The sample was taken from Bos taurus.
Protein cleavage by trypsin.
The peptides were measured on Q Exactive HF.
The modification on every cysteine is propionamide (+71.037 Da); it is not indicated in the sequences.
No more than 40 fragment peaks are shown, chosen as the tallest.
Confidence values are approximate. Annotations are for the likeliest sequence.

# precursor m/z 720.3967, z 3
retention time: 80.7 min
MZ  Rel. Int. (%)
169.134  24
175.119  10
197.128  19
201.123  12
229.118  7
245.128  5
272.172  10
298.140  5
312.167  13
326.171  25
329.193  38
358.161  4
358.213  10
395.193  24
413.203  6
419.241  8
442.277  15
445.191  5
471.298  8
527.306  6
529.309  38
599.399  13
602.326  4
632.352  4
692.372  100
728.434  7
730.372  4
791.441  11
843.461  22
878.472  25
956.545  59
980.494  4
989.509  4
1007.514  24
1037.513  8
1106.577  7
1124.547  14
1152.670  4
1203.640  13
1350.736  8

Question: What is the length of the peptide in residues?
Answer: 19 residues in total.

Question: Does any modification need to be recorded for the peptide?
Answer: No reportable modification.

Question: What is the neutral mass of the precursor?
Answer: Take the m/z, subtract 1.00728, multiply what remains by 3, and you get 2158.168 Da.

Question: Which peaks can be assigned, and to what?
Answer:
  175.119 y1+
  329.193 y3+
  442.277 y4+
  529.309 y5+
  692.372 y6+
  791.441 y7+
  878.472 y8+
  1007.514 y9+
  1106.577 y10+
  1203.640 y11+
  602.326 y11++
  229.118 b2+
  358.161 b3+
  730.372 b6+
  843.461 b7+
  956.545 b8+
  527.306 b9++
  1152.670 b10+
  312.167 y3-NH3+
  989.509 y9-H2O+
  632.352 b11-H2O++
  1350.736 b12-H2O+
  201.123 a2+
  169.134 internal PV-CO
  197.128 internal PV
  245.128 internal PF
  326.171 internal PVE
  358.213 internal PFL
  413.203 internal PVES
  471.298 internal PFLL

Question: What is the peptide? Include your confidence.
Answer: DLEKPFLLPVESVYSIPGR
Assignment confidence: 0.99